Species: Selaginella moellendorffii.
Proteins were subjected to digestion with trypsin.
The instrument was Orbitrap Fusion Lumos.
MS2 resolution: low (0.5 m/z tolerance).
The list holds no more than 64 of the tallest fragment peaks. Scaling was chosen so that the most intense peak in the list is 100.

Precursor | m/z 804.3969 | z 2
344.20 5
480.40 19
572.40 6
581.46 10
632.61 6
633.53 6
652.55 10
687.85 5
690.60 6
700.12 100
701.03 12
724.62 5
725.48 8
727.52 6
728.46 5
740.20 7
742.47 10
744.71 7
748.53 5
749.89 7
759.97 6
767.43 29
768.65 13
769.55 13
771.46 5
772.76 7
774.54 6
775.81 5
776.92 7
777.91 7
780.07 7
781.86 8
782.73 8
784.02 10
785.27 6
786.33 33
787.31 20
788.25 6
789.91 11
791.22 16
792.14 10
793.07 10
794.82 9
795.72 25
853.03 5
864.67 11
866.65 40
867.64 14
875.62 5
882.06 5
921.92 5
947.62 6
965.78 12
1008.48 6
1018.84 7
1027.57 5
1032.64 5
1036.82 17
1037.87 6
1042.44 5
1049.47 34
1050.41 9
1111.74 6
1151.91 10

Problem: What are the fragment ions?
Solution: 480.40 y4; 581.46 y5; 652.55 y6; 767.43 y7; 866.65 y8; 965.78 y9; 1036.82 y10; 690.60 y13++; 344.20 b3; 572.40 b5; 742.47 b7; 1027.57 b10; 947.62 y9-H2O; 724.62 b7-H2O; 725.48 b7-NH3; 1111.74 b11-NH3; 795.72 precursor-H2O++; 867.64 y8 isotope; 1037.87 y10 isotope

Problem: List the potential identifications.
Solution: {"NNDLDAVVDATPAHR": "90%"}

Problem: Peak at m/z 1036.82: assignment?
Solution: It is y10 at m/z 1036.82: the last 10 residues (AVVDATPAHR), charge 1+.

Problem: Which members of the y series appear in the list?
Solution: y4, y5, y6, y7, y8, y9, y10 and y13.

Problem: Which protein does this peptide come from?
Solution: Uncharacterized protein (SELMODRAFT_166437, D8QYR7), residues 50 to 64 (shared; other genes: 1).